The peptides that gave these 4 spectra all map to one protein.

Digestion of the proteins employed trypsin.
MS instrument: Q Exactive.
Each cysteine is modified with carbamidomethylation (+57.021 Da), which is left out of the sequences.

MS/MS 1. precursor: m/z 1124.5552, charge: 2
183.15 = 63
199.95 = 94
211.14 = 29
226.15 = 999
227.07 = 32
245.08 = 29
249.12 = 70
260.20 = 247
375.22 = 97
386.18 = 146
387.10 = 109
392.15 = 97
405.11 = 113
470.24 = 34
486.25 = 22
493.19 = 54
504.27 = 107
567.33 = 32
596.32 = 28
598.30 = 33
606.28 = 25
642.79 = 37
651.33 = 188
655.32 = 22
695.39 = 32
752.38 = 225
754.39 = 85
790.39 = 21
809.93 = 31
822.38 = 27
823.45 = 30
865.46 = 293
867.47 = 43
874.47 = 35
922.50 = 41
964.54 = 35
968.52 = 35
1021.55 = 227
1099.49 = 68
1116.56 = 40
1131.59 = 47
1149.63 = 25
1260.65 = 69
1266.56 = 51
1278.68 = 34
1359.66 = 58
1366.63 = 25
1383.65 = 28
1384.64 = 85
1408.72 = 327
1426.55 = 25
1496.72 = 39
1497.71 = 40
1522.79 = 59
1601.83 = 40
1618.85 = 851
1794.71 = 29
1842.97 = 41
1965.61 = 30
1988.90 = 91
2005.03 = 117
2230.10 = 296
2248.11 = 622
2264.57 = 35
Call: EDCPKPIMQQGVLTFEDLK (prob. 99%)
Labelled peaks: 183.15 PI-CO internal, 211.14 PI internal, 226.15 PK internal, 227.07 b2-H2O, 245.08 b2, 249.12 TF internal, 260.20 y2, 375.22 y3, 386.18 CPK internal, 387.10 b3-H2O, 392.15 FED internal, 405.11 b3, 470.24 PIMQ internal, 486.25 y4-H2O, 493.19 TFED internal, 504.27 y4, 567.33 PKPIM internal, 598.30 PIMQQ internal, 642.79 b11^2, 651.33 y5, 655.32 PIMQQG internal, 695.39 PKPIMQ internal, 752.38 y6, 790.39 b14-H2O^2, 809.93 y14^2, 822.38 b7-H2O, 865.46 y7, 922.50 y16^2, 964.54 y8, 1021.55 y9, 1099.49 b9, 1131.59 y10-H2O, 1149.63 y10, 1260.65 y11-NH3, 1266.56 b11-H2O, 1366.63 b12-NH3, 1383.65 b12, 1408.72 y12, 1496.72 b13, 1601.83 y14-NH3, 1618.85 y14, 1988.90 b17, 2248.11 prec

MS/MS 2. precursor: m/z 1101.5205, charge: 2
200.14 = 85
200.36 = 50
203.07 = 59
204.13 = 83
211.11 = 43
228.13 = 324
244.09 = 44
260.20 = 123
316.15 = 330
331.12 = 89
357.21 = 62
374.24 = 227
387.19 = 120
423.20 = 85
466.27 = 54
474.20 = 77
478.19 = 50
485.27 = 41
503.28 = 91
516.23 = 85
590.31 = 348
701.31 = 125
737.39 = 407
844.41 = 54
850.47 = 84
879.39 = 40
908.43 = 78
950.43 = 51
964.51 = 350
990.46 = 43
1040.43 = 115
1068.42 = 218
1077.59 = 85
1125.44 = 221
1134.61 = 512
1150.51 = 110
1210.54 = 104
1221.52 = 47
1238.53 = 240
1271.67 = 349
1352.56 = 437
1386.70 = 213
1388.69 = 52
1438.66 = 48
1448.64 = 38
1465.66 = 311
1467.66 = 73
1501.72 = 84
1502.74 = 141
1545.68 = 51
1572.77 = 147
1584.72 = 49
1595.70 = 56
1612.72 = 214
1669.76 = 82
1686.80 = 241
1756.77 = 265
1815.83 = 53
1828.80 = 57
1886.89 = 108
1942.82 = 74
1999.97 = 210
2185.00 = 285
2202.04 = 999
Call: SDLAENADDHGINIFSENLK (prob. 99%)
Labelled peaks: 200.14 IN-CO internal, 203.07 b2, 228.13 IN internal, 244.09 EN internal, 260.20 y2, 316.15 b3, 331.12 SEN internal, 357.21 y3-NH3, 374.24 y3, 387.19 b4, 423.20 DHGI internal, 478.19 FSEN internal, 485.27 y4-H2O, 503.28 y4, 516.23 b5, 590.31 y5, 701.31 b7, 737.39 y6, 850.47 y7, 908.43 y16^2, 964.51 y8, 1040.43 a10, 1068.42 b10, 1077.59 y9, 1125.44 b11, 1134.61 y10, 1210.54 a12, 1221.52 b12-NH3, 1238.53 b12, 1271.67 y11, 1352.56 b13, 1386.70 y12, 1448.64 b14-NH3, 1465.66 b14, 1501.72 y13, 1502.74 y13 M+1, 1572.77 y14, 1584.72 a15, 1595.70 b15-NH3, 1612.72 b15, 1669.76 y15-NH3, 1686.80 y15, 1815.83 y16, 1828.80 b17, 1886.89 y17, 1942.82 b18, 1999.97 y18, 2202.04 prec

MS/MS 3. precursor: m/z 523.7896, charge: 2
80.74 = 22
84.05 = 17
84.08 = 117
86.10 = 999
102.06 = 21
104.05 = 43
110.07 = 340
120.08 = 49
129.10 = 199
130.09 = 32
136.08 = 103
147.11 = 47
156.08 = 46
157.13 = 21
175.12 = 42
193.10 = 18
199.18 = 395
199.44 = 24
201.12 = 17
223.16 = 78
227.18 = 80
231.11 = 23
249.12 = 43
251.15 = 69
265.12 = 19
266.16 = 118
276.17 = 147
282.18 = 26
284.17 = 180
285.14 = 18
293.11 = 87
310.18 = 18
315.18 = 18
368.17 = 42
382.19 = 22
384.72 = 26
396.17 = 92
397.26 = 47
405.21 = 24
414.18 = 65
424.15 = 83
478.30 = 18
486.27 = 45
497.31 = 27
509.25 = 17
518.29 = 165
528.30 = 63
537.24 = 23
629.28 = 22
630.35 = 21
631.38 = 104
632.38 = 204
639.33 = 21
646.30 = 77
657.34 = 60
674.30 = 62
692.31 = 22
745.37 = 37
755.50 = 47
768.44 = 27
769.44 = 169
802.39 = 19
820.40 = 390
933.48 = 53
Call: IIYEMLHK (prob. 99%)
Labelled peaks: 84.05 imm(E-H2O), 84.08 imm(K-NH3), 86.10 imm(L/I), 102.06 imm(E), 104.05 imm(M), 110.07 imm(H), 129.10 y1-H2O, 130.09 y1-NH3, 136.08 imm(Y), 147.11 y1, 199.18 a2, 223.16 LH-CO internal, 227.18 b2, 251.15 LH internal, 265.12 YE-CO internal, 266.16 y2-H2O, 284.17 y2, 293.11 YE internal, 382.19 MLH internal, 397.26 y3, 424.15 YEM internal, 528.30 y4, 537.24 IYEM internal, 639.33 y5-H2O, 657.34 y5, 802.39 y6-H2O, 820.40 y6, 933.48 y7
Further peaks fit a co-eluting peptide: EFHILETR (2+), giving 175.12 y1, 276.17 y2, 405.21 y3, 414.18 b3, 518.29 y4, 631.38 y5, 768.44 y6

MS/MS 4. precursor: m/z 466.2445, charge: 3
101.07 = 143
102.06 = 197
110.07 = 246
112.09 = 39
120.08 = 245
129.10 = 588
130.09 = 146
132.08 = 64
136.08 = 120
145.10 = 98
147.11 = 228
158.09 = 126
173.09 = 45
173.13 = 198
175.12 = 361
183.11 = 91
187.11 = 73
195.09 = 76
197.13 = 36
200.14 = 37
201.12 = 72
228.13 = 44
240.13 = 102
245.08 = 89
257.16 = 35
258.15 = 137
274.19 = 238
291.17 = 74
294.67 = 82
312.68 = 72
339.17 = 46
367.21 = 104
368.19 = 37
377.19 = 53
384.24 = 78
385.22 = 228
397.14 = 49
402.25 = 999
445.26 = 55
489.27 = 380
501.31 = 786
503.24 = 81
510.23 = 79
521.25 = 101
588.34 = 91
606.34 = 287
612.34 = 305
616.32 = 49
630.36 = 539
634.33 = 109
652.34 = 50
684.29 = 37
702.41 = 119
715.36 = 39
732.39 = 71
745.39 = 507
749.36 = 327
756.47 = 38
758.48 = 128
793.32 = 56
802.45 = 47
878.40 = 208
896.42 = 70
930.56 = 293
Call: EKHGSLDEVQVR (prob. 99%)
Labelled peaks: 101.07 imm(Q), 102.06 a1, 110.07 imm(H), 112.09 imm(R-NH3), 158.09 y1-NH3, 173.13 SL-CO internal, 175.12 y1, 183.11 SL-H2O internal, 195.09 HG internal, 200.14 VQ-CO internal, 201.12 SL internal, 228.13 VQ internal, 240.13 b2-H2O, 245.08 DE internal, 257.16 y2-NH3, 258.15 b2, 274.19 y2, 367.21 a3, 377.19 b3-H2O, 384.24 y3-H2O, 385.22 y3-NH3, 402.25 y3, 501.31 y4, 521.25 b5-H2O, 612.34 y5-H2O, 630.36 y5, 652.34 b6, 745.39 y6, 749.36 b7-H2O, 878.40 b8-H2O, 896.42 b8

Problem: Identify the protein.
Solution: RNA-binding transcriptional accessory protein (FUT82_00330, A0A0B7GXM5, Treponema phagedenis).

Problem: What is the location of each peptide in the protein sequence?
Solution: EKHGSLDEVQVR (55-66), SDLAENADDHGINIFSENLK (301-320), IIYEMLHK (579-586), EDCPKPIMQQGVLTFEDLK (625-643).

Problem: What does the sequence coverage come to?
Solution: Coverage = 59/800 residues = 7%.